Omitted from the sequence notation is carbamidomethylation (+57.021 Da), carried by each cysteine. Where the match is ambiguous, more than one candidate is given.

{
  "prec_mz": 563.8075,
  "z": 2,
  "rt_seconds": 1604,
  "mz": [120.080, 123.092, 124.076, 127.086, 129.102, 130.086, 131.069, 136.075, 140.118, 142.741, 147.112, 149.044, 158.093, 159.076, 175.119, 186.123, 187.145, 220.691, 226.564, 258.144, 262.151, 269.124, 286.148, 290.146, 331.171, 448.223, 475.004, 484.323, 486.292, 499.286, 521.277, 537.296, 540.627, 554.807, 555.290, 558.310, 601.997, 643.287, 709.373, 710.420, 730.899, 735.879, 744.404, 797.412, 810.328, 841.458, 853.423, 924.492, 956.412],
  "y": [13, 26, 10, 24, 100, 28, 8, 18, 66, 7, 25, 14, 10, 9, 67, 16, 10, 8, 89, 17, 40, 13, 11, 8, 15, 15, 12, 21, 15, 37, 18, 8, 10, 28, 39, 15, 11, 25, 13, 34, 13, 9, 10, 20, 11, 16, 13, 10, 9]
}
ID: ERMPEPIVR (prob. 0.99)
Modified residues: none | Chemical formula: C48H83N15O14S | Calculated monoisotopic mass: 1125.5965 Da | Error: +3.5 ppm | Share of listed intensity explained: 27% | Precursor neutral mass: 1125.600 Da | Residues the ladder does not order: P4-E5, P6-I7
Fragment matches: 175.119 y1, 555.290 precursor-NH3(2+), 499.286 y8(2+), 710.420 y6, 643.287 b5, 484.323 y4, 841.458 y7, 269.124 b2-NH3, 853.423 b7, 286.148 b2, 158.093 y1-NH3

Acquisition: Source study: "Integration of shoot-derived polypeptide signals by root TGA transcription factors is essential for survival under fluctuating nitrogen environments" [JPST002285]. The biological source of the sample is Arabidopsis thaliana. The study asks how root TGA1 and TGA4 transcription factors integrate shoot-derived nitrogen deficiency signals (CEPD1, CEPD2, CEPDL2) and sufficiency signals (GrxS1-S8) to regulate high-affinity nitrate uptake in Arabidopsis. Proteins were digested with trypsin. Instrument: Orbitrap Exploris 480, HCD.